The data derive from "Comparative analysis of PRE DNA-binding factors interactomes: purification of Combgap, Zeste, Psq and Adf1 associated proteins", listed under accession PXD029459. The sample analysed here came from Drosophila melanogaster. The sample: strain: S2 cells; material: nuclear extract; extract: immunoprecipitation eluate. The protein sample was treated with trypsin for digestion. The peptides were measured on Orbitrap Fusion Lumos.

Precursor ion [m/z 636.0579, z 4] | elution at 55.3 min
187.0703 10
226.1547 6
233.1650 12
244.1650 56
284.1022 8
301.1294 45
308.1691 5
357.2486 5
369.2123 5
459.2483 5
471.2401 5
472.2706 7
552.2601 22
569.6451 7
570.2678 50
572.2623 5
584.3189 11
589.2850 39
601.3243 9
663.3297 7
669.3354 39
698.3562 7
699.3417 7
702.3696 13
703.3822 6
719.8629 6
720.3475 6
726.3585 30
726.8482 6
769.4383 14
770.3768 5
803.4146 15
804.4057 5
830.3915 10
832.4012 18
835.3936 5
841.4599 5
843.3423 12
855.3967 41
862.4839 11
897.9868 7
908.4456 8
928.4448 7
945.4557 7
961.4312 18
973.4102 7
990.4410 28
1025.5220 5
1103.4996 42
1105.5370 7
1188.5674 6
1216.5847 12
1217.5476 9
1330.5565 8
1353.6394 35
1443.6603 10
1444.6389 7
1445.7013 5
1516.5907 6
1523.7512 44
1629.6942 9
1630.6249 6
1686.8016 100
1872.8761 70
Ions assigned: y2 244.1650, y3 357.2486, y4 472.2706, y5 601.3243, y7 830.3915, y9 1103.4996, y9(2+) 552.2601, y10 1216.5847, y11 1353.6394, y12(2+) 726.8482, y13 1523.7512, y14 1686.8016, y15(2+) 908.4456, y16 1872.8761, b2 301.1294, b5 570.2678, b6 669.3354, b7 726.3585, b8 855.3967, b11 1188.5674, b12(2+) 663.3297, b13(2+) 719.8629, y2-H2O 226.1547, y8-NH3 973.4102, y14-NH3(2+) 835.3936, y16-NH3(2+) 928.4448, int. GE 187.0703, int. AVH 308.1691, int. PTAV 369.2123
Candidates:
- YHPTAVGEYAVHILC(cam)DNEDIPK (0.99)
Modifications: carbamidomethylation on C15; Chemical formula: C113H169N29O36S; Calculated mass: 2540.2006 Da; Precursor error: +0.8 ppm; Backbone bonds with an ion: 15 of 21; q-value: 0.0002; Protein match: Filamin-A (cher, Q9VEN1); Observed mass: 2540.202 Da; Stretches of unproven order: Y1-H2, P3-A5, L14-C15, D16-N17, P21-K22